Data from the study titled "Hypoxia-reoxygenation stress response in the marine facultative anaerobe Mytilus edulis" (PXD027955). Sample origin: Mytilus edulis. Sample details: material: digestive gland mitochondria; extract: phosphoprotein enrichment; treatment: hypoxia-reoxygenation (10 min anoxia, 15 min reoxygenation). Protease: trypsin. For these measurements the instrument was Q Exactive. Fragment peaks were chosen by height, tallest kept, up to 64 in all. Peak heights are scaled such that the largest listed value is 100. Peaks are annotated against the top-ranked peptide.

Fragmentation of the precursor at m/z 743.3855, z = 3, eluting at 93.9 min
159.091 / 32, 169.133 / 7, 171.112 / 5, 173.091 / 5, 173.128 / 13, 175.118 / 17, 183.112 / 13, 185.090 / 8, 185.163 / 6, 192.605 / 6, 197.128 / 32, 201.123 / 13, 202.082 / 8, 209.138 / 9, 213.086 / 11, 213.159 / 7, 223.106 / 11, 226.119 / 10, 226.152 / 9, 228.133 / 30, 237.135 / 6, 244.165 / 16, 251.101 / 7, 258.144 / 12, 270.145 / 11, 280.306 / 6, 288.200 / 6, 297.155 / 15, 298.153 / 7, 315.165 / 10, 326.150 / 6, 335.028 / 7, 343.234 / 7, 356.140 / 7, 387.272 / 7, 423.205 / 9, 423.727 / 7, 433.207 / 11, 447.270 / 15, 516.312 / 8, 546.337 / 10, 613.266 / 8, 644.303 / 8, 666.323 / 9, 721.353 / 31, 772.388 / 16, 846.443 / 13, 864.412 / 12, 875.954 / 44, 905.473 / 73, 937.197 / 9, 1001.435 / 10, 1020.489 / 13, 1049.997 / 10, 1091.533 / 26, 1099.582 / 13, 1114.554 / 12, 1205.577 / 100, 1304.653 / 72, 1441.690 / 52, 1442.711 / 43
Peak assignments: 175.12 (y_1), 288.20 (y_2), 387.27 (y_3), 516.31 (y_4), 905.47 (y_7), 1020.49 (y_8), 1091.53 (y_9), 1205.58 (y_10), 1304.65 (y_11), 1441.69 (y_12), 721.35 (y_12 2+), 875.95 (y_15 2+), 228.13 (b_2), 315.17 (b_3), 644.30 (y_11-NH3 2+), 297.16 (b_3-H2O), 169.13 (PV-CO internal), 185.16 (VI-CO internal), 197.13 (PV internal), 202.08 (NS internal), 209.14 (HV-CO internal), 213.16 (VI internal), 223.11 (SY-CO internal), 237.14 (HV internal), 251.10 (SY internal), 447.27 (PVIH internal), 546.34 (PVIHV internal)
Peptide call: INSYPVIHVNADYPEEVIR (prob. 99%)
Chemical formula: C101H154N26O31
Precursor error: +3.3 ppm
Matched intensity: 62%
Bond coverage: 13 of 18
Source protein: DHKTD1 (MEDL_4556, A0A8S3Q2S3)
Location: 320-338